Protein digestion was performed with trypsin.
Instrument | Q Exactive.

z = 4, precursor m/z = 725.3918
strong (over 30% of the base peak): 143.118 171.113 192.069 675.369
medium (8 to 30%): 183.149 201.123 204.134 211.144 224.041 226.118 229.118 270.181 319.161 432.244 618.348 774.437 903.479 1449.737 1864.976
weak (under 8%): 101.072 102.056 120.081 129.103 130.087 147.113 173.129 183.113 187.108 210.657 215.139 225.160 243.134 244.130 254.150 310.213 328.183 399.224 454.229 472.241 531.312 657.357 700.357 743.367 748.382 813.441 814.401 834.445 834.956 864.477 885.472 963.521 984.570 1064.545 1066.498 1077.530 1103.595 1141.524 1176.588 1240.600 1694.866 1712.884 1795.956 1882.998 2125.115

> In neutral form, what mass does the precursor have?
First m/z − 1.00728, then × 4: 2897.538 Da.

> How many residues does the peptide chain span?
It contains 27 residues.

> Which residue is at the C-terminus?
That is lysine (K).

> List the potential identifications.
#1 AVVESEQANKKQELLQSLEVGSVLDGK, probability 99%

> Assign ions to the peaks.
101.072 -> imm Q | 102.056 -> imm E | 129.103 -> y1-18 | 130.087 -> y1-17 | 143.118 -> a2 | 147.113 -> y1 | 171.113 -> b2 | 173.129 -> SL-28 internal | 183.113 -> SL-18 internal | 187.108 -> y2-17 | 201.123 -> SL internal | 204.134 -> y2 | 215.139 -> EL-28 internal | 226.118 -> VGS-18 internal | 229.118 -> VE internal | 243.134 -> EL internal | 244.130 -> VGS internal | 270.181 -> b3 | 319.161 -> y3 | 399.224 -> b4 | 432.244 -> y4 | 531.312 -> y5 | 618.348 -> y6 | 657.357 -> y7-18 | 675.369 -> y7 | 774.437 -> y8 | 814.401 -> b8 | 834.445 -> b15^2 | 885.472 -> y9-18 | 903.479 -> y9 | 1103.595 -> y11 | 1795.956 -> b16 | 1864.976 -> b17-18 | 1882.998 -> b17 | 2125.115 -> b19

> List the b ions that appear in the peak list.
b2, b3, b4, b8, b15, b16, b17 and b19.